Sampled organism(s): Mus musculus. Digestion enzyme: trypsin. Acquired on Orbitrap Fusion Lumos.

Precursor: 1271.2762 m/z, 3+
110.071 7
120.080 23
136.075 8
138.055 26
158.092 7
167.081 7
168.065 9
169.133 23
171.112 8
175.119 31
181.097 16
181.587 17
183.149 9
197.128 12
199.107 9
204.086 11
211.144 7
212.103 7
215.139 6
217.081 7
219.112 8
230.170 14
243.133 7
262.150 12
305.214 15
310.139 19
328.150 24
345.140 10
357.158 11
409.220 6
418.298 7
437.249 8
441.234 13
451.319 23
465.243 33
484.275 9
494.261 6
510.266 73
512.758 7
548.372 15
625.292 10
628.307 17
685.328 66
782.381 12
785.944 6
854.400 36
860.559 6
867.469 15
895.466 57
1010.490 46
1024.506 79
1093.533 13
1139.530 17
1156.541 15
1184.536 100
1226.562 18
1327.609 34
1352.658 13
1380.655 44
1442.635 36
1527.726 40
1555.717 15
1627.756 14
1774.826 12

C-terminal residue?
R = arginine.

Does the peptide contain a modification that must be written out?
Yes, the peptide bears a TMTpro tag on the N-terminus, carbamidomethylation on C1 and carbamidomethylation on C7.

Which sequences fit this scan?
[+304.2071]-C[+57.0215]YGPLEC[+57.0215]PVFPTELAFALDTSEGVTQDTFSR (99%)

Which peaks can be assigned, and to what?
  120.080 imm. F
  136.075 imm. Y
  158.092 y1-NH3
  169.133 int(PV-CO)
  171.112 int(PT-CO)
  175.119 y1
  181.097 int(PT-H2O)
  183.149 int(PL-CO)
  197.128 int(PV)
  199.107 int(PT)
  211.144 int(PL)
  215.139 int(LE-CO)
  217.081 int(DT)
  219.112 int(AF)
  243.133 int(LE)
  262.150 y2
  305.214 tag ion
  310.139 int(PTE-H2O)
  328.150 int(PTE)
  345.140 int(TQD)
  357.158 int(C[+57.0215]PV)
  409.220 y3
  437.249 a1
  441.234 int(PTEL)
  465.243 b1
  510.266 y4
  625.292 y5
  628.307 b2
  685.328 b3
  782.381 b4
  854.400 y7
  867.469 a5
  895.466 b5
  1010.490 y9
  1024.506 b6
  1139.530 y10
  1156.541 a7
  1184.536 b7
  1226.562 y11
  1327.609 y12
  1352.658 a9
  1380.655 b9
  1442.635 y13
  1527.726 b10
  1555.717 y14

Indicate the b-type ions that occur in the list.
b1, b2, b3, b4, b5, b6, b7, b9 and b10.

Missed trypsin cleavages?
No missed sites.

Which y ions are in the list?
y1, y2, y3, y4, y5, y7, y9, y10, y11, y12, y13 and y14.

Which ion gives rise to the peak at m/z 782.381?
m/z 782.381 = b4; the first 4 residues (CYGP), charge 1+.